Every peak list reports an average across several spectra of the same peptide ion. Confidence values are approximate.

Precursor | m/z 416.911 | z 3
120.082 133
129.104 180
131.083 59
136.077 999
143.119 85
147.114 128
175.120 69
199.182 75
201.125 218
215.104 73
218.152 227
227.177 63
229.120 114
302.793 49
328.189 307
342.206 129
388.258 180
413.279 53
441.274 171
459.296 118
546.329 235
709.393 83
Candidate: VDLLVYSAGIAK
Reliability: confident
Alternative assignments: none
Theoretical neutral mass: 1247.7125 Da | Matched intensity: 89% | From protein: Sorbitol-6-phosphate 2-dehydrogenase (srlD, P05707) | Protein positions: 82-93 | Order not fixed by the main ion series: V1-D2, G9-I10
Fragment ions: [(129.104, "y1-18"), (136.077, "Y immonium"), (147.114, "y1"), (199.182, "LL-28 internal"), (201.125, "y2-17"), (215.104, "b2"), (218.152, "y2"), (227.177, "LL internal"), (229.120, "DL internal"), (328.189, "b3"), (342.206, "DLL internal"), (388.258, "y4"), (413.279, "a4"), (441.274, "b4"), (459.296, "y5"), (546.329, "y6"), (709.393, "y7")]

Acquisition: Sample species: Escherichia coli. Fragmentation was done with HCD.